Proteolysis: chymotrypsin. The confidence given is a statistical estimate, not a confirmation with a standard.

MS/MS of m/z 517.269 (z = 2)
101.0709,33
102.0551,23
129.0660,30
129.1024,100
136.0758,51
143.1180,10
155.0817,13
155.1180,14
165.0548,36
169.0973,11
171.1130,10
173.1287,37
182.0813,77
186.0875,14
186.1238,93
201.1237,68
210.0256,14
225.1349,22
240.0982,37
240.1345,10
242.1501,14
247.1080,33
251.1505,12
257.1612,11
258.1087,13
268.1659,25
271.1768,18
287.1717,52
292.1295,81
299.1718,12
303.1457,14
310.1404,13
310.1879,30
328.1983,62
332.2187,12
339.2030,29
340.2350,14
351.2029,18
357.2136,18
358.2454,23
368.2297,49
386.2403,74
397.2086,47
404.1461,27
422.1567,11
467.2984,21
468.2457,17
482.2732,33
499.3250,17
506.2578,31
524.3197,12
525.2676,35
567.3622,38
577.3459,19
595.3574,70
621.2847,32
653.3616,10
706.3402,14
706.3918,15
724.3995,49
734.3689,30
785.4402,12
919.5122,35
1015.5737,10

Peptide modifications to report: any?
No modifications to list.

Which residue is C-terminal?
Y, that is, tyrosine.

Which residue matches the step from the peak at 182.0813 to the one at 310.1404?
The match is glutamine (Q): gap 128.0591, residue mass 128.0586.

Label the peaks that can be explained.
y2-H2O = 292.1295 | y1 = 182.0813 | b7 = 595.3574 | b4 = 328.1983 | Imm-Y = 136.0758 | internal AKAP = 368.2297 | b8 = 724.3995 | internal PGLE = 397.2086 | a7 = 567.3622 | internal PGLEQ = 525.2676 | b6 = 482.2732 | a2 = 101.0709 | b4-H2O = 310.1879 | b2 = 129.0660 | internal APGL = 339.2030 | internal PGL = 268.1659 | Imm-E = 102.0551 | b7-H2O = 577.3459 | internal AKA = 271.1768 | b8-H2O = 706.3918 | y6 = 706.3402 | y2 = 310.1404 | b3 = 257.1612 | y3-NH3 = 422.1567 | b3-NH3 = 240.1345

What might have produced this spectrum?
GAKAPGLEQY 99%

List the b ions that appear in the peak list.
b2, b3, b4, b6, b7 and b8.